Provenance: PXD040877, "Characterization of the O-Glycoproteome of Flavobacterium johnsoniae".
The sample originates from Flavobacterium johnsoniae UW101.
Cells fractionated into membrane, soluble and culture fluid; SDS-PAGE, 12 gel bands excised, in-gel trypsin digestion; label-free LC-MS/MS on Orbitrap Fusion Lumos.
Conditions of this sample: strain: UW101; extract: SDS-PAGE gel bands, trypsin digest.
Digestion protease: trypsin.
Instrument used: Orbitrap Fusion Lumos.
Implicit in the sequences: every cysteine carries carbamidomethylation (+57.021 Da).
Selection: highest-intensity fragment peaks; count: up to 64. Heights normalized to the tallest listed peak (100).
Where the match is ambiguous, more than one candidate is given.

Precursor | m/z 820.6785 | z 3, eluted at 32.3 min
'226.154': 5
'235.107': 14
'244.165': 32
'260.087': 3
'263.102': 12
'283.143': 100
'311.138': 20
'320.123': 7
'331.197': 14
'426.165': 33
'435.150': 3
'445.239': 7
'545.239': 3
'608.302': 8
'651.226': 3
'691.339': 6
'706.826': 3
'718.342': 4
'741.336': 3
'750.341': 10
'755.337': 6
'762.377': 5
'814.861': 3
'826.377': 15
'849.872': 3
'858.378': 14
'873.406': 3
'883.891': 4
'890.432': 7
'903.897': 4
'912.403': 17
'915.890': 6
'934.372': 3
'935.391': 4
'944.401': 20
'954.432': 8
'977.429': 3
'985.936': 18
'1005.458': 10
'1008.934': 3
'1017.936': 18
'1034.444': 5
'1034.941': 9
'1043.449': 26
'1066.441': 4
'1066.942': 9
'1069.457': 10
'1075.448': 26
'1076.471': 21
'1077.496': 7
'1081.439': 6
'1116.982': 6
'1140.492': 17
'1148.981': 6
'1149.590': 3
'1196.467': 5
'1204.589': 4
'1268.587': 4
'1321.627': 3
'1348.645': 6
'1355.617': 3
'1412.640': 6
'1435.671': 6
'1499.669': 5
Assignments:
244.165,y2
331.197,y3
445.239,y4
608.302,y5
755.337,y6
826.377,y7
954.432,y8
1069.457,y9
1140.492,y10
1268.587,y11
1355.617,y12
1412.640,y13
706.826,y13 2+
1499.669,y14
750.341,y14 2+
814.861,y15 2+
858.378,y16 2+
915.890,y17 2+
944.401,y18 2+
1017.936,y19 2+
1075.448,y20 2+
1148.981,y21 2+
311.138,b2
426.165,b3
226.154,y2-H2O
691.339,y6-CH4SO
762.377,y7-CH4SO
890.432,y8-CH4SO
1005.458,y9-CH4SO
1204.589,y11-CH4SO
1348.645,y13-CH4SO
1435.671,y14-CH4SO
718.342,y14-CH4SO 2+
741.336,y14-H2O 2+
849.872,y16-NH3 2+
883.891,y17-CH4SO 2+
912.403,y18-CH4SO 2+
935.391,y18-H2O 2+
985.936,y19-CH4SO 2+
1008.934,y19-H2O 2+
1043.449,y20-CH4SO 2+
1066.441,y20-H2O 2+
1066.942,y20-NH3 2+
1116.982,y21-CH4SO 2+
283.143,a2
235.107,FD-CO internal
260.087,GDS internal
263.102,FD internal
320.123,DFG internal
435.150,DFGD internal
Match: YFDFGDSESGSKADQAM[Oxidation]YNSPK
Chance of being right: 99%
Precursor error: -3.5 ppm
Bond coverage: 20 of 21
Source protein: GldJ (gldJ, A5FJM9)
Stretches of unproven order: P21-K22